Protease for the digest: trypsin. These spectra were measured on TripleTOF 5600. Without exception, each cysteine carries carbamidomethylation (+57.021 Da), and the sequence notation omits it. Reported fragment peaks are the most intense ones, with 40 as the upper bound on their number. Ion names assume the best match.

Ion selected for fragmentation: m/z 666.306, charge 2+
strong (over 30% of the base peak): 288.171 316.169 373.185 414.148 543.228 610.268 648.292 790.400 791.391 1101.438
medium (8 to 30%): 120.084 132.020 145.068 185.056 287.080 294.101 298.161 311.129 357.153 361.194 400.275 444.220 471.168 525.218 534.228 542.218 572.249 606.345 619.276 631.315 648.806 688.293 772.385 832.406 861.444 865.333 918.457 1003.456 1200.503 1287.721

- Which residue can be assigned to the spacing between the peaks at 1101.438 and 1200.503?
  Taking the difference yields 99.065, in agreement with valine (V), residue mass 99.068.

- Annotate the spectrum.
  790.400	y8
861.444	y9 +A
918.457	y10 +G
414.148	b3 +S(ph)FV
471.168	b4 +G
1101.438	b11
1200.503	b12 +V
772.385	y8-H2O
316.169	b3-H3PO4
373.185	b4-H3PO4
444.220	b5-H3PO4
832.406	b9-H3PO4
1003.456	b11-H3PO4
287.080	a2
120.084	immonium F

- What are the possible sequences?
  S(ph)FVGAPSGFGNVL, 99%